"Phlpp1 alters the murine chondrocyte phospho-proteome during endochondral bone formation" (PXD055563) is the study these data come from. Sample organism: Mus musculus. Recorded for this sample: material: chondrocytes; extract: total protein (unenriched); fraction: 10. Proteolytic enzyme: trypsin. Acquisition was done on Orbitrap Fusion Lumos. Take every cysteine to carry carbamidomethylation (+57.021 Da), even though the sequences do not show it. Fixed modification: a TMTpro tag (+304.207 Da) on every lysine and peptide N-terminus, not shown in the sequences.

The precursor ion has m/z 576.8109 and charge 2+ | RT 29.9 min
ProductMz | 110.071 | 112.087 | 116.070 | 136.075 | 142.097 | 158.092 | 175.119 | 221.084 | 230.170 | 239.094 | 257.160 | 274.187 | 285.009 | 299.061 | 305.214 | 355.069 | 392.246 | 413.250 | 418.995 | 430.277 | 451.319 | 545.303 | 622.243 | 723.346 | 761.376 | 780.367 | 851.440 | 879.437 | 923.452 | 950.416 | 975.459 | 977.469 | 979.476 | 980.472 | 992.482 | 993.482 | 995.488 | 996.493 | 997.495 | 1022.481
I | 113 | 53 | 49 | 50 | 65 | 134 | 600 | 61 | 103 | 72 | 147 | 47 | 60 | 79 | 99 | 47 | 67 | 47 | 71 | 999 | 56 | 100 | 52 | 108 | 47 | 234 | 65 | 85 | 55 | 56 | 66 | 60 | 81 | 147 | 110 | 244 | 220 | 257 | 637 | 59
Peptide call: SSEDGVVR
P(correct): 0.99
Runners-up: none in contention
Molecular formula: C41[13C]7H82N12[15N]2O18
Error: -3.0 ppm
Bond coverage: 6 of 7
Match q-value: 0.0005
Protein: E3 ubiquitin-protein ligase Praja-2 (Pja2, Q80U04)
Species: Mus musculus
Annotated peaks: 175.119 [y1], 274.187 [y2], 430.277 [y4], 545.303 [y5], 761.376 [y7], 392.246 [b1], 723.346 [b4], 780.367 [b5], 879.437 [b6], 158.092 [y1-NH3], 257.160 [y2-NH3], 413.250 [y4-NH3], 851.440 [a6], 112.087 [R-NH3 immonium], 305.214 [cleaved tag]